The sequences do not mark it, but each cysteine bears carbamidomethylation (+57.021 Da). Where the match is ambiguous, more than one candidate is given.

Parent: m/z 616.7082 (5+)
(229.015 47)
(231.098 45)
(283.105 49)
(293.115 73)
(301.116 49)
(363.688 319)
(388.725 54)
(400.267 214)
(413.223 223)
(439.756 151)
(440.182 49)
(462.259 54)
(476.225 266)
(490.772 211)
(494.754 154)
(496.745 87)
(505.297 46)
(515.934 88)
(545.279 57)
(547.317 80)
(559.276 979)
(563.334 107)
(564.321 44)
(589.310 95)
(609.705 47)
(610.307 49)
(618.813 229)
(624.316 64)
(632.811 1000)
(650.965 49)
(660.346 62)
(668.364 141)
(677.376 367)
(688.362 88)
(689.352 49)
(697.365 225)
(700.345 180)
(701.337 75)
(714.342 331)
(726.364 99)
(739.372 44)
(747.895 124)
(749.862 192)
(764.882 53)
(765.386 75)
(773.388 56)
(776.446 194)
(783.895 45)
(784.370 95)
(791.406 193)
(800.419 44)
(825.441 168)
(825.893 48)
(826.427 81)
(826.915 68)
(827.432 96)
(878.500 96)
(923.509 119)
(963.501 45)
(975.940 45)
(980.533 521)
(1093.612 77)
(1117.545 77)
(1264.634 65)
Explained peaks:
400.267  y3 +PRK
563.334  y4 +Y
677.376  y5 +N
776.446  y6 +V
388.725  y6 2+
923.509  y7 +F
462.259  y7 2+
980.533  y8 +G
490.772  y8 2+
1093.612  y9 +I
547.317  y9 2+
697.365  y12 2+ +EGN
747.895  y13 2+ +T
791.406  y14 2+ +S
826.915  y15 2+ +A
476.225  b4
589.310  b5 +I
726.364  b6 +H
363.688  b6 2+
825.441  b7 +V
413.223  b7 2+
494.754  b8 2+ +Y
1117.545  b9 +E
559.276  b9 2+
632.811  b10 2+ +F
714.342  b11 2+ +Y
749.862  b12 2+ +A
660.346  y5-NH3
963.501  y8-NH3
688.362  y12-H2O 2+
739.372  y13-NH3 2+
784.370  b13-H2O 2+
231.098  int(TE)
283.105  int(EGN-H2O)
293.115  int(YE)
301.116  int(EGN)
440.182  int(YEF)
Top hit: RFGDIHVYEFYASTEGNIGFVNYPRK
Est. probability: 99%
Other contenders: nothing close
Modifications: none | Theoretical neutral mass: 3078.4988 Da | Error: +1.9 ppm | Bonds covered: 18 of 25 | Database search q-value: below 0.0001 | Source protein: Long-chain fatty acid transport protein 2 (Slc27a2, O35488) | Protein's organism: Mus musculus | Observed mass: 3078.505 Da | Order not fixed by the main ion series: R1-D4, E15-N17, P24-K26

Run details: The sample was taken from Mus musculus. Recorded for this sample: material: primary hepatocytes; genotype: liver-specific Cluh knockout. enzyme=trypsin. The peptide ions were fragmented by HCD; the mass spectrometer was Q Exactive.